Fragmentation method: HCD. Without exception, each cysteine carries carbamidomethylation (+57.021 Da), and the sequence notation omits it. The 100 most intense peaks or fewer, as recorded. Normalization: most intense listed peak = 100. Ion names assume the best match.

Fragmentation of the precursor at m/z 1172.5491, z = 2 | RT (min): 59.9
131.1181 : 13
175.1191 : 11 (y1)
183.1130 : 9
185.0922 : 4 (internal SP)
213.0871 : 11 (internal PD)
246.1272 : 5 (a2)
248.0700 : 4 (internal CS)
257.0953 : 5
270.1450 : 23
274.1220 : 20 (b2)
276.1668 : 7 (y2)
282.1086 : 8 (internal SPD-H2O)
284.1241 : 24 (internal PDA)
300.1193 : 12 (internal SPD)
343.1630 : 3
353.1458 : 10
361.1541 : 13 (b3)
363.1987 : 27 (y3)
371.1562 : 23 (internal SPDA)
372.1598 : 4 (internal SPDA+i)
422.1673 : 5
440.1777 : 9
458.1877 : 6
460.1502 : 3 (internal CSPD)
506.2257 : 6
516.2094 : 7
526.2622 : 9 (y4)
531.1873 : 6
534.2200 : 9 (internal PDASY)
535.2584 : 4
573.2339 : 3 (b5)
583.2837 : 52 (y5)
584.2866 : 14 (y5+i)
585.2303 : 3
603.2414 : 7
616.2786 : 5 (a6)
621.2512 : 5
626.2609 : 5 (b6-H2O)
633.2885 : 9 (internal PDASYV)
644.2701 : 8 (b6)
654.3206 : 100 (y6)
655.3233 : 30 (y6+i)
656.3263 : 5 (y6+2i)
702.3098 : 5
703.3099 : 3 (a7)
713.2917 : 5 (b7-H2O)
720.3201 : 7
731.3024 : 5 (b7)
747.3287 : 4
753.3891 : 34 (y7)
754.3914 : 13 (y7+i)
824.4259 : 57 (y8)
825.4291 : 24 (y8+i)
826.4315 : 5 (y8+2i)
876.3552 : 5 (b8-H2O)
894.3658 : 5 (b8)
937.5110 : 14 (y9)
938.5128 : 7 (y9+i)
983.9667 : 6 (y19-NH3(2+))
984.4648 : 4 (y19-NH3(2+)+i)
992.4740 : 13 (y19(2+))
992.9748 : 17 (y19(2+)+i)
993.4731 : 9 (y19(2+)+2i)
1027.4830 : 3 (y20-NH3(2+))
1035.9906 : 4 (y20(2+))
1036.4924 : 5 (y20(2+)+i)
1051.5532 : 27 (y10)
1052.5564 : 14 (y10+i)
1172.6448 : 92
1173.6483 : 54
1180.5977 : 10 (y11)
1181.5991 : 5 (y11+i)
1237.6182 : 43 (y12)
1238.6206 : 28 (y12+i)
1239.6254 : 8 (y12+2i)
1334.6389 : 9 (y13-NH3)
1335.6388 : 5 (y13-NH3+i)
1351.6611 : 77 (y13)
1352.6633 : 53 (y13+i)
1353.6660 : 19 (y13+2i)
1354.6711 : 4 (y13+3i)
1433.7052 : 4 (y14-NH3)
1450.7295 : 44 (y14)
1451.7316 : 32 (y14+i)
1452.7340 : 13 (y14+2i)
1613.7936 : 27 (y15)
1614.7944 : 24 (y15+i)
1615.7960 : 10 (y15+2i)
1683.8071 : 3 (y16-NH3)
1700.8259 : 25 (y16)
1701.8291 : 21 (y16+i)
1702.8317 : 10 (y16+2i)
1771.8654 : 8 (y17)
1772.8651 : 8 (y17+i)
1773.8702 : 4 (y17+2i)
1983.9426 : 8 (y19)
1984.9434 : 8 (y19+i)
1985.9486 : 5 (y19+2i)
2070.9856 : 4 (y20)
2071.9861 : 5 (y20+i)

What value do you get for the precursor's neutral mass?
Computed: 2343.084 Da. Method: (m/z − 1.00728) × 2.

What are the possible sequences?
1. LCSPDASYVNGENIAVAGYSTR, 99%

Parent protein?
Dehydrogenase/reductase SDR family member 2, mitochondrial (DHRS2, Q13268), residues 258 to 279.